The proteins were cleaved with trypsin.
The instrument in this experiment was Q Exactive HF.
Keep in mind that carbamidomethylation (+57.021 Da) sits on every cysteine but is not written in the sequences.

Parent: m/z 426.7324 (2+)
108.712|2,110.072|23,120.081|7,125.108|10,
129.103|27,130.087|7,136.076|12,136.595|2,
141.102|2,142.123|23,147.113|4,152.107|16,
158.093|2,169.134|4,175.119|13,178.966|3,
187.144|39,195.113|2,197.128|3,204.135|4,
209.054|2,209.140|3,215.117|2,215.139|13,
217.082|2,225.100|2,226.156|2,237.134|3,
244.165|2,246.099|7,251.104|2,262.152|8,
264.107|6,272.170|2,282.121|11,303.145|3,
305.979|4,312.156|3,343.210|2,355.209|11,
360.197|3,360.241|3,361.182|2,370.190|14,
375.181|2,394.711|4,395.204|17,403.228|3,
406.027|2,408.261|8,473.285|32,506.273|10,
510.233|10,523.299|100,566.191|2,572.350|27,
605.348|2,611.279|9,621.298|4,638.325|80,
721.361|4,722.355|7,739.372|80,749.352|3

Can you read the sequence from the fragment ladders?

Precursor m/z 426.7324, charge 2+, neutral mass 851.450 Da.

Beginning at water plus a proton (19.018), read the y ions from the C-terminus:
y1 147.113: +128.095 = K
y2 204.135: +57.022 = G
y4 523.299: +319.164 = maybe R + Y; order not shown
y5 638.325: +115.026 = D
y6 739.372: +101.047 = T
From the final y ion to the full peptide (MH+): 113.09 = L/I

So far the sequence reads LTD<319.164>GK, with masses in place of the unread parts. Leu and Ile weigh the same, so both are written L.

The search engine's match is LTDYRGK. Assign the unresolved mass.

- YR: calculated 319.164, observed 319.164
The peptide's calculated mass is 851.450 Da.

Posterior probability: 99%
Assigned peaks: y1-H2O = 129.10; y1-NH3 = 130.09; imm Y = 136.08; y1 = 147.11; a2 = 187.14; b2-H2O = 197.13; y2 = 204.14; b2 = 215.14; int(TD) = 217.08; y4++ = 262.15; b3-H2O = 312.16; y3-NH3 = 343.21; y6-H2O++ = 361.18; y6++ = 370.19; y4-NH3 = 506.27; y4 = 523.30; y5-NH3 = 621.30; y5 = 638.33; y6-H2O = 721.36; y6 = 739.37